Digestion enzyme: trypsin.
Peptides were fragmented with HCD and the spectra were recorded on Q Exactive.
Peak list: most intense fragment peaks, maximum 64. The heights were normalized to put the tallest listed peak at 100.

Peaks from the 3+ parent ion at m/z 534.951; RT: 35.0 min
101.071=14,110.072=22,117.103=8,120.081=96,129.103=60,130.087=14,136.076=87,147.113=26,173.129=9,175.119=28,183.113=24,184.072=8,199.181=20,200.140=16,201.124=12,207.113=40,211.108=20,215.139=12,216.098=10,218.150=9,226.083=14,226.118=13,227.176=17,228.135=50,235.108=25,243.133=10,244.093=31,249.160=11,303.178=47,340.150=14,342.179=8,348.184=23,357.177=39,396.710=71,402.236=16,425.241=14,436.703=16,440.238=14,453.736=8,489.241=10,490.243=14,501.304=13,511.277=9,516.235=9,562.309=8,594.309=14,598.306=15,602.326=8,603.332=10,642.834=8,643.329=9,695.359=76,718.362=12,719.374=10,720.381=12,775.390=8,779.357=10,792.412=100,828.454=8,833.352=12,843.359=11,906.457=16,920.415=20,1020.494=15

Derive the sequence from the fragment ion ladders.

The neutral mass is 1601.831 Da for the 3+ precursor at m/z 534.951.

Start at 19.018 (water plus a proton) and follow the y series from the C-terminus:
y1 175.119: +156.101 = R
y2 303.178: +128.059 = Q
y3 440.238: +137.060 = H
y4 511.277: +71.039 = A
y5 598.306: +87.029 = S
y6 695.359: +97.053 = P
y7 792.412: +97.053 = P
y8 906.457: +114.045 = N
y9 1020.494: +114.037 = N
What remains between the final y ion and the whole peptide (MH+)? 582.34 = a gap (residues unknown)

b-ion ladder, read starting at the N-terminus, from a single proton (1.007):
b2 228.135: +227.128 = a gap consistent with A + R, or L/I + N, or Q + V
b3 357.177: +129.042 = E

The complement of y 1020.494 lies 226.17 from b 357.177: a mass that would fit L/I + L/I

Result: [227.128 Da]E[226.17 Da]NNPPSAHQR, incomplete where a mass is shown.

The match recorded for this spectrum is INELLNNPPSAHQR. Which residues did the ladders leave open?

- IN: calculated 227.127, observed 227.128
- LL: calculated 226.168, observed 226.17
Its calculated mass is 1601.827 Da, and the precursor gives 1601.831.

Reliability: 0.99
Identified fragments: Imm-Q at 101.071 | Imm-H at 110.072 | y1 at 175.119 | int(LL-CO) at 199.181 | a2 at 200.140 | b2-NH3 at 211.108 | int(EL-CO) at 215.139 | int(NE-CO) at 216.098 | int(NE-H2O) at 226.083 | int(LL) at 227.176 | b2 at 228.135 | int(EL) at 243.133 | int(NE) at 244.093 | y2 at 303.178 | b3-NH3 at 340.150 | int(LNN) at 342.179 | y6^2 at 348.184 | b3 at 357.177 | y7^2 at 396.710 | y3 at 440.238 | y8^2 at 453.736 | int(PPSAH) at 490.243 | y4 at 511.277 | y5 at 598.306 | y6 at 695.359 | y7-NH3 at 775.390 | y7 at 792.412 | y8 at 906.457 | y9 at 1020.494